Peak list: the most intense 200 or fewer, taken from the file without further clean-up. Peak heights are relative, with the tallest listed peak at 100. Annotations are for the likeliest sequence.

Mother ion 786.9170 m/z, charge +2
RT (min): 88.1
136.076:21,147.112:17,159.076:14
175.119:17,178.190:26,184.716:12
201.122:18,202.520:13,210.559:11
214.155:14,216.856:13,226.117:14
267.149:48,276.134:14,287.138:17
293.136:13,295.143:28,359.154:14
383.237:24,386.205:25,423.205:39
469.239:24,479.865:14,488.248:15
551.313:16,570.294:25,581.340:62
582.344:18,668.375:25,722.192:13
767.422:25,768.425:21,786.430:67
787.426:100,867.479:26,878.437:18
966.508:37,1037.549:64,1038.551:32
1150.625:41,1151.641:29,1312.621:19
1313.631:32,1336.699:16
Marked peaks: y1 +K (147.112), y3 +HV (383.237), y5 +PT (581.340), y6 +W (767.422), y8 +AQ (966.508), y9 +A (1037.549), y10 +L (1150.625), b2 +FF (295.143), b3 +Q (423.205), y7-17 (878.437), a2 (267.149), internal FQ (276.134), y5 isotope (582.344), y6 isotope (768.425), y9 isotope (1038.551)
Best hit: FFQLAAQWPTHVK - firm
Modifications: none
Monoisotopic mass: 1571.8249 Da
Explained intensity: 43%
Bonds covered: 8 of 12
Precursor neutral mass: 1571.819 Da

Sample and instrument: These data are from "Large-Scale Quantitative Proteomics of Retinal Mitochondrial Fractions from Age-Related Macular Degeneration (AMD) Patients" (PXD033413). In terms of species, the sample is from Homo sapiens. Sample details: material: retinal pigment epithelium, organelle-enriched fraction; clinical group: early AMD (Minnesota Grading System stage 2). The proteins were cleaved with trypsin. Data acquired on Orbitrap Fusion Lumos.